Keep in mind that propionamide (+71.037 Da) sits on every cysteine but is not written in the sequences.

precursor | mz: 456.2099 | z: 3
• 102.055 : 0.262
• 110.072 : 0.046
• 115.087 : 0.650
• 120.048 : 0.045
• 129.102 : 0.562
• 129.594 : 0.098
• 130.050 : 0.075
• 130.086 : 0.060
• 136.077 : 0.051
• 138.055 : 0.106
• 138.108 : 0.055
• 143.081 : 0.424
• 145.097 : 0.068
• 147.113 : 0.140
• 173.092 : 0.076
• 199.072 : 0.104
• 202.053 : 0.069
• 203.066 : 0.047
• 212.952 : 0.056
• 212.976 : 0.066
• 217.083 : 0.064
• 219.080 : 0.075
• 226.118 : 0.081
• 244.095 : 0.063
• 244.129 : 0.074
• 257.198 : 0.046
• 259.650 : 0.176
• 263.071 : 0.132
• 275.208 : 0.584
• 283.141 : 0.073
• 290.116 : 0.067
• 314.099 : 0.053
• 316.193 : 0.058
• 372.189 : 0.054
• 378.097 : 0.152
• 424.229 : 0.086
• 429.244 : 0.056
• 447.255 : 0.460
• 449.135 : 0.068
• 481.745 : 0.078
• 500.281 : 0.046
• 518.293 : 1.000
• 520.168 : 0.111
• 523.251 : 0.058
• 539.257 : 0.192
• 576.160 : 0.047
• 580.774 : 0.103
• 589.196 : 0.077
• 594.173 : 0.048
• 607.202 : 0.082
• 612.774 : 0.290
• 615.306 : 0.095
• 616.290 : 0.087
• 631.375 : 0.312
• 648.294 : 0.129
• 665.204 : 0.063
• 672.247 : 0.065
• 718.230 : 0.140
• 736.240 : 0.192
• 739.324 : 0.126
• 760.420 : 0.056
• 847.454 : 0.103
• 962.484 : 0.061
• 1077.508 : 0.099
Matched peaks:
| m/z | ion |
|---|---|
| 147.11 | y1 |
| 275.21 | y2 |
| 138.11 | y2++ |
| 447.26 | y4 |
| 518.29 | y5 |
| 259.65 | y5++ |
| 631.38 | y6 |
| 316.19 | y6++ |
| 760.42 | y7 |
| 847.45 | y8 |
| 424.23 | y8++ |
| 962.48 | y9 |
| 481.75 | y9++ |
| 1077.51 | y10 |
| 539.26 | y10++ |
| 612.77 | y11++ |
| 648.29 | y12++ |
| 143.08 | b2 |
| 290.12 | b3 |
| 520.17 | b5 |
| 607.20 | b6 |
| 736.24 | b7 |
| 129.10 | y1-H2O |
| 130.09 | y1-NH3 |
| 257.20 | y2-H2O |
| 129.59 | y2-NH3++ |
| 429.24 | y4-H2O |
| 500.28 | y5-H2O |
| 580.77 | y11-CH4SO++ |
| 616.29 | y12-CH4SO++ |
| 226.12 | b3-CH4SO |
| 589.20 | b6-H2O |
| 672.25 | b7-CH4SO |
| 718.23 | b7-H2O |
| 115.09 | a2 |
| 199.07 | internal SE-H2O |
| 203.07 | internal DS |
| 217.08 | internal SE |
| 219.08 | internal AM(ox) |
| 244.10 | internal AGD |
| 244.13 | internal DK |
| 263.07 | internal M(ox)D |
| 372.19 | internal AGDK |
| 378.10 | internal M(ox)DD |
| 449.14 | internal AM(ox)DD |
| 102.06 | Imm-E |
Shortlist:
1) AAM(ox)DDSEIAGDKK: 0.99
PTMs: oxidation on M3 | Mass error: -0.2 ppm | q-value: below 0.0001 | From protein: MICOS complex subunit MIC60 (IMMT, F1MXX0) | Taxon: Bos taurus | Measured neutral mass: 1365.608 Da

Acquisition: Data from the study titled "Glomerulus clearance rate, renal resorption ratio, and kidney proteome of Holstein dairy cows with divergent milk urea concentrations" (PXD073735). The origin of the sample is Bos taurus. Recorded for this sample: strain: German Holstein; material: kidney cortex and medulla; medium: total mixed ration, 15% crude protein. Digested with trypsin. MS instrument: Q Exactive HF.